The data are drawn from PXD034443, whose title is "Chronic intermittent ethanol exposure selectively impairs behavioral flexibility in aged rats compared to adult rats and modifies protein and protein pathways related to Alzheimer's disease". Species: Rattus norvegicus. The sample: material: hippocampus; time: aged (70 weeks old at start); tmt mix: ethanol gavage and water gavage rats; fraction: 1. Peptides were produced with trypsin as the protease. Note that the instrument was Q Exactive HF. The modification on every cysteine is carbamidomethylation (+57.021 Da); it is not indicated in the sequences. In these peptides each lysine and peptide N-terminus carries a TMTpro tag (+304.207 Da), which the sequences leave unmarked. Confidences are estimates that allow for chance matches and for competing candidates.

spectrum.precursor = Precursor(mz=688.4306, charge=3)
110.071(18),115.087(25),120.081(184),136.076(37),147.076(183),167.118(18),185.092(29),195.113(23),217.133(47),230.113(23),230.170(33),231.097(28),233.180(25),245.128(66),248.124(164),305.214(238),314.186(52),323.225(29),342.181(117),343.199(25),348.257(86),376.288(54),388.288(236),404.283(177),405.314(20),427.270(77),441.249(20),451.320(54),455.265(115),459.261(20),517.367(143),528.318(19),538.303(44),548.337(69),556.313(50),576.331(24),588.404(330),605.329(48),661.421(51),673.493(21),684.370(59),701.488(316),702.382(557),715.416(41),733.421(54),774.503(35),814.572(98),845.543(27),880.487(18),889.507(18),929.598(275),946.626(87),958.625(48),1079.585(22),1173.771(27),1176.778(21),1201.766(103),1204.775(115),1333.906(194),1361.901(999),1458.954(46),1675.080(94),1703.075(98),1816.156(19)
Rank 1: VLALLDKPPFLTQ
ID confidence: firm
Modifications: only the fixed ones; Elemental formula: C86[13C]14H165N17[15N]4O24; Precursor mass error: +0.6 ppm; Share of listed intensity explained: 78%; Backbone bonds with an ion: 11 of 12; Protein's organism: Rattus norvegicus; Specificity: one end was not made by the enzyme
Interpreted peaks: b7 at 1361.901; y6 at 702.382; b3 at 588.404; b4 at 701.488; b6 at 929.598; whole tag at 305.214; a7 at 1333.906; immonium F at 120.081; y1 at 147.076; b1 at 404.283; y2 at 248.124; b2 at 517.367; PPF internal at 342.181; PPFL internal at 455.265; b10 at 1703.075; b5 at 814.572; a10 at 1675.080; DK internal at 548.337; PF internal at 245.128; y6-H2O at 684.370; a1 at 376.288; LDK internal at 661.421; PPFLT internal at 556.313; y5 at 605.329; PF-CO internal at 217.133; b8 at 1458.954; LLDK internal at 774.503; y2-NH3 at 231.097; y3-H2O at 343.199; y2-H2O at 230.113; PP internal at 195.113; a4 at 673.493; PFLT internal at 459.261; b11 at 1816.156; PP-CO internal at 167.118